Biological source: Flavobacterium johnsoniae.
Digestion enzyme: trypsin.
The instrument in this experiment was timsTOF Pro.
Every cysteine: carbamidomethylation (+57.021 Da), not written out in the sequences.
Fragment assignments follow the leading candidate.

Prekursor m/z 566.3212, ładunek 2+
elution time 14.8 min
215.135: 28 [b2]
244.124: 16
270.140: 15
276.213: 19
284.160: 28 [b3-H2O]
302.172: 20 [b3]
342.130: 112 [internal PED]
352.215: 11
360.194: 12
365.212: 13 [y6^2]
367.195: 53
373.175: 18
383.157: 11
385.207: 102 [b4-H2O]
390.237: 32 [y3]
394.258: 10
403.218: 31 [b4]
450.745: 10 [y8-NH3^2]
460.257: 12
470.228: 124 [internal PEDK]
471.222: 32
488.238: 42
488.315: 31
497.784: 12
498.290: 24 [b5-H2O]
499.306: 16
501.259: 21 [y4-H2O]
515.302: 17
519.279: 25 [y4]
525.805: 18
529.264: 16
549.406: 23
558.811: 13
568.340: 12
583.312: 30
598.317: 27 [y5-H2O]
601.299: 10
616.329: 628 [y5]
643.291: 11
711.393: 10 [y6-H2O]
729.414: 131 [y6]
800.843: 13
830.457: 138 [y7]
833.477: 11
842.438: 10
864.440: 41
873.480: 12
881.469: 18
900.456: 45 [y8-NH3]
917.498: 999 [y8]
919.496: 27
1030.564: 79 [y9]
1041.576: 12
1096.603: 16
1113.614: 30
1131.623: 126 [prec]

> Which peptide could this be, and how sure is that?
TISTLPEDKK (confidence 0.99)

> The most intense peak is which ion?
The identity of the m/z 917.498 peak is y8: the last 8 residues (STLPEDKK), charge 1+.

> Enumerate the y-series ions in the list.
y3, y4, y5, y6, y7, y8 and y9.